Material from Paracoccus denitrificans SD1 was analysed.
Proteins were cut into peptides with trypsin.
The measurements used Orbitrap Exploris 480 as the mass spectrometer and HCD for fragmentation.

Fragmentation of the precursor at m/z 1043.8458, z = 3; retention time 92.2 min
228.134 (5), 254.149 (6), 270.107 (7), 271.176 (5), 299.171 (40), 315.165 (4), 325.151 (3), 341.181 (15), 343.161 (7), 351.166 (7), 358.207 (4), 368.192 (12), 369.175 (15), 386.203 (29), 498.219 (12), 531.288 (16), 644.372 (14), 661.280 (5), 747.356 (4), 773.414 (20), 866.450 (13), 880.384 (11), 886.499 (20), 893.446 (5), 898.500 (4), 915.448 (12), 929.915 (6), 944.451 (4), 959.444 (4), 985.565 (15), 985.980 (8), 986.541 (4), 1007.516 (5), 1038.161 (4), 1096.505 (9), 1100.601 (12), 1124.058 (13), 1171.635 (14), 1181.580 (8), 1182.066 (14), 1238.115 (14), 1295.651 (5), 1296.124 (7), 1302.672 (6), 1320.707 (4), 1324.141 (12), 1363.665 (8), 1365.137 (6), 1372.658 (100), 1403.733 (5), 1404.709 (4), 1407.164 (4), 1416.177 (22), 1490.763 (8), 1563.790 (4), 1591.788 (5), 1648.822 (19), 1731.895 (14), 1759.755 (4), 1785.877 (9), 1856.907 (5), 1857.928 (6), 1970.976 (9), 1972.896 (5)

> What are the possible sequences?
ANLSPGDLDYINAHGTSTMADVIELGAVER (near certain, 99%)

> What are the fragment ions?
int(NL) at 228.134 | int(PGD) at 270.107 | a(3) at 271.176 | b(3) at 299.171 | int(NLS) at 315.165 | a(4) at 358.207 | b(4)-H2O at 368.192 | b(4)-NH3 at 369.175 | b(4) at 386.203 | int(PGDLD) at 498.219 | y(5) at 531.288 | y(6) at 644.372 | int(PGDLDY) at 661.280 | y(7) at 773.414 | y(8) at 886.499 | y(17)^2 at 893.446 | y(27)^3 at 944.451 | y(9) at 985.565 | y(19)^2 at 985.980 | precursor-NH3^3 at 1038.161 | y(10) at 1100.601 | y(21)^2 at 1124.058 | y(11) at 1171.635 | y(22)^2 at 1181.580 | y(23)^2 at 1238.115 | y(12) at 1302.672 | y(25)^2 at 1324.141 | y(26)-H2O^2 at 1363.665 | y(26)^2 at 1372.658 | y(13) at 1403.733 | y(27)-H2O^2 at 1407.164 | y(27)^2 at 1416.177 | y(14) at 1490.763 | y(15) at 1591.788 | y(16) at 1648.822 | y(17) at 1785.877 | y(18) at 1856.907 | y(19) at 1970.976